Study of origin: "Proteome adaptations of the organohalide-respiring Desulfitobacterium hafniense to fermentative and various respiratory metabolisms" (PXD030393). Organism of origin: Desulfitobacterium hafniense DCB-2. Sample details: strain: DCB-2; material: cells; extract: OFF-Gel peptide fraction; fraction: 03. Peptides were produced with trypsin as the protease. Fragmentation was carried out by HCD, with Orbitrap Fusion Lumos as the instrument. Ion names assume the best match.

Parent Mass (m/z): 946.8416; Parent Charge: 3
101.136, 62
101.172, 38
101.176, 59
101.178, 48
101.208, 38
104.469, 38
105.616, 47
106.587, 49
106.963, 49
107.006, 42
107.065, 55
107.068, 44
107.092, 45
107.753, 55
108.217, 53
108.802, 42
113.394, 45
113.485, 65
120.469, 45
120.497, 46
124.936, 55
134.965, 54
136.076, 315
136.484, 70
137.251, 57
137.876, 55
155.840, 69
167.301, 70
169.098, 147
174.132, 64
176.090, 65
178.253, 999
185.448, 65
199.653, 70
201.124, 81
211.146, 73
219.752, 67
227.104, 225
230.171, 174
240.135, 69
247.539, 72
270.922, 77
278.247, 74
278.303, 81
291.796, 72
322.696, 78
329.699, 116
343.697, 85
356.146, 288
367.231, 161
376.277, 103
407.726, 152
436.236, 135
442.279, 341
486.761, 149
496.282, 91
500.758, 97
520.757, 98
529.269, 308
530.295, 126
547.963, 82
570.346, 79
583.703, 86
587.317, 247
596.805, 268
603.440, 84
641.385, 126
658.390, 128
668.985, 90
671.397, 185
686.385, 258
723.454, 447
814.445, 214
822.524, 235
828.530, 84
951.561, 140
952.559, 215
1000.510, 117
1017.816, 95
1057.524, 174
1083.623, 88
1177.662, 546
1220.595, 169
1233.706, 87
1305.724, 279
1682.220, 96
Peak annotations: 442.279 -> y_4+, 723.454 -> y_7+, 822.524 -> y_8+, 951.561 -> y_9+, 1177.662 -> y_11+, 1305.724 -> y_13+, 367.231 -> b_1+, 530.295 -> b_2+, 587.317 -> b_3+, 686.385 -> b_4+, 343.697 -> b_4++, 814.445 -> b_5+, 407.726 -> b_5++, 436.236 -> b_6++, 1000.510 -> b_7+, 500.758 -> b_7++, 1057.524 -> b_8+, 529.269 -> b_8++, 1220.595 -> b_9+, 520.757 -> b_8-NH3++, 658.390 -> a_4+, 169.098 -> internal AP, 201.124 -> internal VT, 211.146 -> internal IP, 227.104 -> internal PE, 356.146 -> internal PEE, 136.076 -> immonium Y, 230.171 -> whole tag
Best match: [TMT6plex]-HYGVQGEGYVTLGAPEEVPAIPLGR
How sure: 0.99
Modified residues: a TMT 6/10/11-plex tag on the N-terminus | Chemical formula: C126[13C]4H201N32[15N]O38 | Calculated mass: 2837.4915 Da | Cleavages seen: 15 of 24 | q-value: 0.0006 | Protein: Histidine biosynthesis bifunctional protein HisIE (hisI, B8FP25) | Taxon: Desulfitobacterium hafniense | Neutral mass: 2837.503 Da | Termini: one end was not made by the enzyme | Order not fixed by the main ion series: V10-L12, G13-A14, P15-E16, P19-I21, P22-R25